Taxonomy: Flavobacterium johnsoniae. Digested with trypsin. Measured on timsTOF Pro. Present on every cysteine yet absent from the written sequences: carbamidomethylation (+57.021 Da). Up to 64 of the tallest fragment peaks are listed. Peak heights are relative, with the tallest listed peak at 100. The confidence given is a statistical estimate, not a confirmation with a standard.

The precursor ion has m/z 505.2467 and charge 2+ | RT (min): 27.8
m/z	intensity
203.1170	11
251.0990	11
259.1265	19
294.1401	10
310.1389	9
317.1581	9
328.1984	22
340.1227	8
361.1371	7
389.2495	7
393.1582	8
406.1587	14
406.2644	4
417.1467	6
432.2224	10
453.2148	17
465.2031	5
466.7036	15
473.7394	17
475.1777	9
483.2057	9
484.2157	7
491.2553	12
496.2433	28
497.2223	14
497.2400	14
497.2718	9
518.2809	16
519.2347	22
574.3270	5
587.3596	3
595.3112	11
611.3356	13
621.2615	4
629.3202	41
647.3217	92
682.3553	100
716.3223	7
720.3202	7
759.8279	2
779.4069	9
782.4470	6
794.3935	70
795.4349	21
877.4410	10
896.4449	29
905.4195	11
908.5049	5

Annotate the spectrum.
518.2809: y(4)
647.3217: y(5)
794.3935: y(6)
621.2615: b(5)
259.1265: y(2)-NH3
629.3202: y(5)-H2O
877.4410: y(7)-H2O
475.1777: b(4)-NH3
716.3223: b(6)-H2O
496.2433: precursor-H2O 2+
406.1587: FEE internal

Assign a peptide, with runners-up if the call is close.
NTFEEIEK
Posterior probability: 98%